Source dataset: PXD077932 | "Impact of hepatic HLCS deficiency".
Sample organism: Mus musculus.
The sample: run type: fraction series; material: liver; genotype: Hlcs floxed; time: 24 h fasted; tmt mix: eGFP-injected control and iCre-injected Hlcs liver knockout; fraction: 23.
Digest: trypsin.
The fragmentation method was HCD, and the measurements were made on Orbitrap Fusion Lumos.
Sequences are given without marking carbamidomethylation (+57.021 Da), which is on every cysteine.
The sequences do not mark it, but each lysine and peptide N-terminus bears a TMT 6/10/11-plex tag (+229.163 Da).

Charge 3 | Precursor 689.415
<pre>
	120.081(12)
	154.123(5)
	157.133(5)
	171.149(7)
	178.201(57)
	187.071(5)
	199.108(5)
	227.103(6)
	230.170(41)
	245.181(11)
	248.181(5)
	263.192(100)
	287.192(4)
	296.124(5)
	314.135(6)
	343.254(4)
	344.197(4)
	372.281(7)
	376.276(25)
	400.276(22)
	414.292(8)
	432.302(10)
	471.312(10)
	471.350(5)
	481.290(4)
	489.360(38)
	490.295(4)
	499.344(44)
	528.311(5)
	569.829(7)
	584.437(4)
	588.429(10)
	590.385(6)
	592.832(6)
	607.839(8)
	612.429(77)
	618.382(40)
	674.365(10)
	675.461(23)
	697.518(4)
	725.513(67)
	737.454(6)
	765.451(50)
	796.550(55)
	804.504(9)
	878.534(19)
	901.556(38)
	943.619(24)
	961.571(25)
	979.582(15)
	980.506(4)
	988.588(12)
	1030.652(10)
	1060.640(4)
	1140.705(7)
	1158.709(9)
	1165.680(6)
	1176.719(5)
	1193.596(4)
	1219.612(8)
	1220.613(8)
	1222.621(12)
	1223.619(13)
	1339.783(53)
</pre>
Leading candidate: IAGFFLTVSPESVLK
How sure: 99%
Theoretical neutral mass: 2065.2229 Da; Bond coverage: 14 of 14; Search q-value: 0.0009; Organism: Mus musculus; Peptide ends: one end was not made by the enzyme; Residues the ladder does not order: none
Explained peaks: 120.081 imm. F; 230.170 tag ion; 245.181 y2 2+; 296.124 internal SPE-H2O; 314.135 internal SPE; 343.254 b1; 376.276 y1; 414.292 b2; 471.312 b3; 471.350 y2-H2O; 489.360 y2; 588.429 y3; 590.385 a4; 618.382 b4; 675.461 y4; 737.454 a5; 765.451 b5; 804.504 y5; 878.534 b6; 901.556 y6; 961.571 b7-H2O; 979.582 b7; 988.588 y7; 1060.640 b8-H2O; 1165.680 b9